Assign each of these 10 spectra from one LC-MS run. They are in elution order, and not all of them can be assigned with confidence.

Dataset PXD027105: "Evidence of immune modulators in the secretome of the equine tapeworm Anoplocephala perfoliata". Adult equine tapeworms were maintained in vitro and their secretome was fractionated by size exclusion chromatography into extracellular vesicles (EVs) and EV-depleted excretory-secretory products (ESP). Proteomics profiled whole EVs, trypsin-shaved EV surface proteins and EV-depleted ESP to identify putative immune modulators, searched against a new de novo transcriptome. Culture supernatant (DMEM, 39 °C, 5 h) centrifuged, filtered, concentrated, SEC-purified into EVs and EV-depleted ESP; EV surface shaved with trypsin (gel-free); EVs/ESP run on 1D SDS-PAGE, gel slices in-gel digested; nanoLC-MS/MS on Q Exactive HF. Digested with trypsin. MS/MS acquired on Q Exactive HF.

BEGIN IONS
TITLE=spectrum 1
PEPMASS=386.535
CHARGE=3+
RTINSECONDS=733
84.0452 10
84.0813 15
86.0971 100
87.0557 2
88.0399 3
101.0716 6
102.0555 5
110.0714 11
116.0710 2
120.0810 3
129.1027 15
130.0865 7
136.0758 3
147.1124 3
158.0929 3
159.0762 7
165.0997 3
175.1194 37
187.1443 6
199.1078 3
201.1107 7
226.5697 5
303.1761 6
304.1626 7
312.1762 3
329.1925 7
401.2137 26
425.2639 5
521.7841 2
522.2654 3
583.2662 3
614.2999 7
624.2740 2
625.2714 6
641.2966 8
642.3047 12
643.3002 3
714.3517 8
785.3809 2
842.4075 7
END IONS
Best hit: ITTGASSDIHR, probability 0.80; something unlisted, probability 0.20
Neutral mass: 1156.583 Da
Peak annotations: 86.0971 = Imm-L/I, 175.1194 = y1+, 110.0714 = Imm-H, 714.3517 = y6+, 842.4075 = y8+, 159.0762 = int. TG, 187.1443 = a2+, 425.2639 = y3+, 312.1762 = y2+, 158.0929 = y1-NH3+, 88.0399 = Imm-D, 785.3809 = y7+

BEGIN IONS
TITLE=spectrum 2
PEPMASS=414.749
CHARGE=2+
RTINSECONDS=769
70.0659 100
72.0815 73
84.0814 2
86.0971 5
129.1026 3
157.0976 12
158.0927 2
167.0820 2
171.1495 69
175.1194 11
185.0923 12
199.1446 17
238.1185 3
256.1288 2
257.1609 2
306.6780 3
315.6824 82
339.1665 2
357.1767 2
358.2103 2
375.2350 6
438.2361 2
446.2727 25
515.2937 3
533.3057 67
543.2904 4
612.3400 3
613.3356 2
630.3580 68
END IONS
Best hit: VVPSATVR, probability 0.95
Molecular formula: C36H65N11O11; Share of listed intensity explained: 96%; Neutral mass: 827.483 Da
Peak annotations: 70.0659 = Imm-P, 315.6824 = y6++, 72.0815 = Imm-V, 171.1495 = a2+, 630.3580 = y6+, 533.3057 = y5+, 446.2727 = y4+, 199.1446 = b2+, 185.0923 = int. PS, 157.0976 = int. PS-CO, 175.1194 = y1+, 375.2350 = y3+, 515.2937 = y5-H2O+, 238.1185 = int. PSA-H2O, 306.6780 = y6-H2O++, 613.3356 = y6-NH3+, 167.0820 = int. PS-H2O, 357.1767 = int. PSAT, 256.1288 = int. PSA, 257.1609 = y2-NH3+, 158.0927 = y1-NH3+, 358.2103 = y3-NH3+

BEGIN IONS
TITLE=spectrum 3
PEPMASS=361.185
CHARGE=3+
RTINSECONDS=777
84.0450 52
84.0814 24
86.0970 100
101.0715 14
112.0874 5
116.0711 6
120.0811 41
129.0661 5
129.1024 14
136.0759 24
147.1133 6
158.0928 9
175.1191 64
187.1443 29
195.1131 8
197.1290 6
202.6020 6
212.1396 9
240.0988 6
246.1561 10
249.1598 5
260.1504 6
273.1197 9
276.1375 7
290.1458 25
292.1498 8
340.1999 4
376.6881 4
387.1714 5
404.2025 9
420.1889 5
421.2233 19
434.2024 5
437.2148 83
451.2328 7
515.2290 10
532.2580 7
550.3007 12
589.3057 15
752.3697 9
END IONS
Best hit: KM(+15.99)QQLFDR, probability 0.95
Molecular formula: C46H76N14O14S; Share of listed intensity explained: 71%; Neutral mass: 1080.533 Da
Peak annotations: 86.0970 = Imm-L/I, 437.2148 = y3+, 175.1191 = y1+, 84.0450 = Imm-Q-NH3, 120.0811 = Imm-F, 290.1458 = y2+, 84.0814 = Imm-K-NH3, 101.0715 = Imm-Q, 550.3007 = y4+, 515.2290 = b4-NH3+, 273.1197 = y2-NH3+, 158.0928 = y1-NH3+, 212.1396 = b2-CH4SO+, 276.1375 = b2+, 532.2580 = b4+, 202.6020 = b3++, 420.1889 = y3-NH3+, 387.1714 = b3-NH3+, 112.0874 = Imm-R-NH3, 340.1999 = b3-CH4SO+

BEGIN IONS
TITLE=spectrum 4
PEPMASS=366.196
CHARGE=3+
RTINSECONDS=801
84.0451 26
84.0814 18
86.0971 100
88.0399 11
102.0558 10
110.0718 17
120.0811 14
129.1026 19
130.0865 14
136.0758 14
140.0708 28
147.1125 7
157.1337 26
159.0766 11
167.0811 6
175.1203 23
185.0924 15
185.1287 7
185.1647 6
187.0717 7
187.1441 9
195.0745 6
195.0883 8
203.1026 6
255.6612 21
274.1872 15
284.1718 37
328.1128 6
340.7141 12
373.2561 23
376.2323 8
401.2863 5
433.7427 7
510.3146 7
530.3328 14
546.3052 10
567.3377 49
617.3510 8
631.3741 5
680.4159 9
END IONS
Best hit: ETDAIGHVVR, probability 0.99
Molecular formula: C46H77N15O16; Share of listed intensity explained: 69%; Neutral mass: 1095.566 Da
Peak annotations: 86.0971 = Imm-L/I, 567.3377 = y5+, 284.1718 = y5++, 84.0451 = Imm-E-H2O, 157.1337 = int. AI-CO, 175.1203 = y1+, 373.2561 = y3+, 255.6612 = y4++, 110.0718 = Imm-H, 274.1872 = y2+, 340.7141 = y6++, 88.0399 = Imm-D, 159.0766 = int. DA-CO, 102.0558 = a1+, 680.4159 = y6+, 195.0883 = int. GH, 376.2323 = y7++, 510.3146 = y4+, 187.0717 = int. DA, 433.7427 = y8++, 185.1287 = int. AI, 203.1026 = a2+, 328.1128 = b3-H2O+

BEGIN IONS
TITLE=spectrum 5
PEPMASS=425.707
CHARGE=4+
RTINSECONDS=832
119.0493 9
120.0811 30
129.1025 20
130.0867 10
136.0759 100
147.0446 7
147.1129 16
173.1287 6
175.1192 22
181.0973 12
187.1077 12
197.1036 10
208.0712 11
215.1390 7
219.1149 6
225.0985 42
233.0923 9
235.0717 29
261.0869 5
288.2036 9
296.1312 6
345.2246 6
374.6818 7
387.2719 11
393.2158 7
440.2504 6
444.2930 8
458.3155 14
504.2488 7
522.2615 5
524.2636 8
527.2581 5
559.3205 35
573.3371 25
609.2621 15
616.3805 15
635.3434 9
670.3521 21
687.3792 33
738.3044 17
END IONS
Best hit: SHPAFAHLSETEM(+15.99)VK, probability 0.90
Molecular formula: C74H114N20O24S; Share of listed intensity explained: 26%; Neutral mass: 1698.799 Da
Peak annotations: 225.0985 = b2+, 120.0811 = Imm-F, 129.1025 = y1-H2O+, 147.1129 = y1+, 130.0867 = y1-NH3+, 197.1036 = a2+, 524.2636 = int. PAFAH, 374.6818 = b7++, 504.2488 = y4-H2O+, 393.2158 = y3+, 522.2615 = y4+

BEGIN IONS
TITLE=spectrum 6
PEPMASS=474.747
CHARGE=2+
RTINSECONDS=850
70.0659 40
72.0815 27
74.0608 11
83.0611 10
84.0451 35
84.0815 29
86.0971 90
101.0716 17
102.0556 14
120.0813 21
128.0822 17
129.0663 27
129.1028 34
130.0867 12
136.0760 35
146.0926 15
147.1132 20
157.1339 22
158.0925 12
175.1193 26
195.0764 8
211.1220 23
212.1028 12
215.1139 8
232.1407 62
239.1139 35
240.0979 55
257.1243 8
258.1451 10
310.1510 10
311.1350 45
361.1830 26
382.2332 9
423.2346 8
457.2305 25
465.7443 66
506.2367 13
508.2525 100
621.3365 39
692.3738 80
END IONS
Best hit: QQAIFEGR, probability 0.99
Molecular formula: C41H65N13O13; Share of listed intensity explained: 66%; Neutral mass: 947.479 Da
Peak annotations: 508.2525 = y4+, 86.0971 = Imm-L/I, 692.3738 = y6+, 465.7443 = prec-H2O++, 232.1407 = y2+, 240.0979 = b2-NH3+, 311.1350 = b3-NH3+, 621.3365 = y5+, 84.0451 = Imm-E-H2O, 239.1139 = b2-H2O+, 361.1830 = y3+, 175.1193 = y1+, 120.0813 = Imm-F, 101.0716 = a1+, 102.0556 = Imm-E, 158.0925 = y1-NH3+, 310.1510 = b3-H2O+, 215.1139 = y2-NH3+, 257.1243 = b2+, 423.2346 = b4-H2O+

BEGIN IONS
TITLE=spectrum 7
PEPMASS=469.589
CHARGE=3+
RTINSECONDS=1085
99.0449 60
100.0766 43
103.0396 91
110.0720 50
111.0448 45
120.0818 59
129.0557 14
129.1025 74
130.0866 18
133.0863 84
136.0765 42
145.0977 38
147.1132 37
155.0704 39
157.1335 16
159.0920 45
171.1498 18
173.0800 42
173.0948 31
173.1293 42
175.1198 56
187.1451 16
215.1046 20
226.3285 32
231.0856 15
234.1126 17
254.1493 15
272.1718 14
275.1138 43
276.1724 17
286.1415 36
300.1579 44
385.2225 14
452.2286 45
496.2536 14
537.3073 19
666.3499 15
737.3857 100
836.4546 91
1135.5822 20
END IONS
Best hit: ATVDAIVAEFKDK, probability 0.99
Molecular formula: C63H103N15O21; Share of listed intensity explained: 38%; Neutral mass: 1405.745 Da
Peak annotations: 737.3857 = y6+, 836.4546 = y7+, 129.1025 = y1-H2O+, 120.0818 = Imm-F, 300.1579 = int. DAI, 145.0977 = a2+, 147.1132 = y1+, 286.1415 = int. VDA, 173.0948 = b2+, 537.3073 = y4+, 130.0866 = y1-NH3+, 254.1493 = b3-H2O+, 666.3499 = y5+

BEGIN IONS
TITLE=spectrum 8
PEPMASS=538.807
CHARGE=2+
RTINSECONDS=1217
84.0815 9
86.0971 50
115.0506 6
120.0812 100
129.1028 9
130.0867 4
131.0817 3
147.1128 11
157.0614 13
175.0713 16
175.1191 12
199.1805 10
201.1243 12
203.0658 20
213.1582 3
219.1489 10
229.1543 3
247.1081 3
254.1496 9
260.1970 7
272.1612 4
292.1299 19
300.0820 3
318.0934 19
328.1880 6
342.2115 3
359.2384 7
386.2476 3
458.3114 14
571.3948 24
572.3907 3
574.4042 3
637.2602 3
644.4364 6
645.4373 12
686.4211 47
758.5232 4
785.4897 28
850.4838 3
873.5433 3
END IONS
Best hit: SGFVDLVLAR, probability 0.95
Molecular formula: C49H81N13O14; Share of listed intensity explained: 60%; Neutral mass: 1075.599 Da
Peak annotations: 120.0812 = Imm-F, 86.0971 = Imm-L/I, 686.4211 = y6+, 785.4897 = y7+, 571.3948 = y5+, 292.1299 = b3+, 458.3114 = y4+, 175.1191 = y1+, 359.2384 = y3+, 328.1880 = int. VDL, 342.2115 = y3-NH3+, 213.1582 = int. LV

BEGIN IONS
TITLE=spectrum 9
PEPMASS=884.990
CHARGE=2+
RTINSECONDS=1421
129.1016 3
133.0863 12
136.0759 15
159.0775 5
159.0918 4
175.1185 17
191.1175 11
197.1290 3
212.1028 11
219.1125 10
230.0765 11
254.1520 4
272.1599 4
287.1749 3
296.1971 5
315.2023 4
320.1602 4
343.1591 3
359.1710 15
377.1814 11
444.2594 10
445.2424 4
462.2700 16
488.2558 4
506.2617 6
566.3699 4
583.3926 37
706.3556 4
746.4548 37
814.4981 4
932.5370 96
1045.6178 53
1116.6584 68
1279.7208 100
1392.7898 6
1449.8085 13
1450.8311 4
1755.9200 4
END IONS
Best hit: FATGIYAIWYPVVLR, probability 0.99
Molecular formula: C89H129N19O19; Share of listed intensity explained: 82%; Neutral mass: 1767.965 Da
Peak annotations: 1279.7208 = y10+, 932.5370 = y7+, 1116.6584 = y9+, 1045.6178 = y8+, 583.3926 = y5+, 746.4548 = y6+, 175.1185 = y1+, 359.1710 = b4-H2O+, 136.0759 = Imm-Y, 377.1814 = b4+, 191.1175 = a2+, 219.1125 = b2+, 1392.7898 = y11+, 159.0775 = int. TG, 296.1971 = int. PVV, 272.1599 = int. TGI, 159.0918 = Imm-W, 320.1602 = b3+, 706.3556 = b7-H2O+, 254.1520 = int. TGI-H2O, 566.3699 = y5-NH3+, 197.1290 = int. PV

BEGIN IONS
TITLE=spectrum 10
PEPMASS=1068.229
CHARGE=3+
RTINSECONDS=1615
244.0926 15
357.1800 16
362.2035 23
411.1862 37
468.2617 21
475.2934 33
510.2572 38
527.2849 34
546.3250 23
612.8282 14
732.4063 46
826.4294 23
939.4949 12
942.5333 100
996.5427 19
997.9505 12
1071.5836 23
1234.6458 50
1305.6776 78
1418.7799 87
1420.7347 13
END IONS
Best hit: QIDAVLNTLGAEAFNGAVIAYEPIWAIGTGK, probability 0.50; QIDAVIDALGVEAFNGAVIAYEPIWAIGTGK via the M+1 peak, probability 0.35
Different peptides fit this precursor.
Neutral mass: 3201.665 Da
Peak annotations (top candidate): 942.5333 = y9+, 1418.7799 = y13+, 1305.6776 = y12+, 1234.6458 = y11+, 732.4063 = y7+, 510.2572 = b5-NH3+, 411.1862 = b4-NH3+, 527.2849 = b5+, 475.2934 = y5+, 546.3250 = y6+, 362.2035 = y4+, 1071.5836 = y10+, 468.2617 = int. PIWA, 357.1800 = b3+